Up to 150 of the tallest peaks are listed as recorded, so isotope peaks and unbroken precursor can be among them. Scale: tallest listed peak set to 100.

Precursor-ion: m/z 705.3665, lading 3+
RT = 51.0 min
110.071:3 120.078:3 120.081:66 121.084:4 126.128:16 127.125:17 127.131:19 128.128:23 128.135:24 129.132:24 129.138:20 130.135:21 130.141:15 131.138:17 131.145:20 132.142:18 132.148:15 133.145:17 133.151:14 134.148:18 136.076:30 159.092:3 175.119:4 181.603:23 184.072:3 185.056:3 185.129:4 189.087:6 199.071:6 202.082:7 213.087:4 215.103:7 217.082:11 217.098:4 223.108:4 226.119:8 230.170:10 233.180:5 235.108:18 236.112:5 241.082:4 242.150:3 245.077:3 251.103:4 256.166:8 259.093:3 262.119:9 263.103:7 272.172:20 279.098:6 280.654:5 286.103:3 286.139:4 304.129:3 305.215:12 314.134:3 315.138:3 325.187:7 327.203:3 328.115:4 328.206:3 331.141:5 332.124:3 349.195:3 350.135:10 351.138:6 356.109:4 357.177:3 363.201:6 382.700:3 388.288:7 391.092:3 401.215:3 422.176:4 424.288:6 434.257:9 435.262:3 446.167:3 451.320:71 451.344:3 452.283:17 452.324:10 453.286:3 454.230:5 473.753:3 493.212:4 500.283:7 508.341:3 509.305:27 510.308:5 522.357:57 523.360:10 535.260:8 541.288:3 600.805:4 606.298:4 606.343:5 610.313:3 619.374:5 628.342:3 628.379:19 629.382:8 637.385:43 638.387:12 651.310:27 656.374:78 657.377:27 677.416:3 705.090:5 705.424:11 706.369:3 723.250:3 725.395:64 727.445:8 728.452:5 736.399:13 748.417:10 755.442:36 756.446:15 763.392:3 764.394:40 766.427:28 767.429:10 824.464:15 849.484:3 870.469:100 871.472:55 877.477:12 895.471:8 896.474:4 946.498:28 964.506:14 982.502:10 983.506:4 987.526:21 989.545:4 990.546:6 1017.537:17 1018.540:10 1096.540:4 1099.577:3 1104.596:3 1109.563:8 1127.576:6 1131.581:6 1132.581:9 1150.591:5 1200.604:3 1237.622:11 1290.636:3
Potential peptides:
1) [TMTpro]-EC[Carbamidomethyl]GLLSYYVPQVEPR - almost certain, 99%
Molecular formula: C89[13C]7H149N21[15N]2O28S
Calculated monoisotopic mass: 2113.0839 Da
Precursor error: -2.9 ppm
Bond coverage: 13 of 14
Protein: Small ribosomal subunit protein mS40 (Mrps18b, Q99N84)
Location: 157-171
Protein's organism: Mus musculus
Order not fixed by the main ion series: C2-G3
Fragment matches: {"175.119": "y(1)", "272.172": "y(2)", "401.215": "y(3)", "500.283": "y(4)", "628.342": "y(5)", "725.395": "y(6)", "363.201": "y(6)^2", "824.464": "y(7)", "987.526": "y(8)", "1150.591": "y(9)", "1237.622": "y(10)", "434.257": "b(1)", "651.310": "b(3)", "764.394": "b(4)", "877.477": "b(5)", "964.506": "b(6)", "1127.576": "b(7)", "1290.636": "b(8)", "1132.581": "y(9)-18", "610.313": "y(10)-18^2", "946.498": "b(6)-18", "1109.563": "b(7)-18", "736.399": "a(4)", "849.484": "a(5)", "1099.577": "a(7)", "325.187": "int. VPQ", "357.177": "int. QVE", "454.230": "int. PQVE", "136.076": "Imm-Y", "305.215": "tag ion", "126.128": "tag reporter", "127.125": "tag reporter", "127.131": "tag reporter", "128.128": "tag reporter", "128.135": "tag reporter", "129.132": "tag reporter", "129.138": "tag reporter", "130.135": "tag reporter", "130.141": "tag reporter", "131.138": "tag reporter", "131.145": "tag reporter", "132.142": "tag reporter", "132.148": "tag reporter", "133.145": "tag reporter", "133.151": "tag reporter", "134.148": "tag reporter", "435.262": "b(1) 13C"}

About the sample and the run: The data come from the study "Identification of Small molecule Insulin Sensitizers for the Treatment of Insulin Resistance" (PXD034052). This one is from Mus musculus. Enzyme: trypsin. Mass spectrometer Orbitrap Eclipse, fragmentation HCD.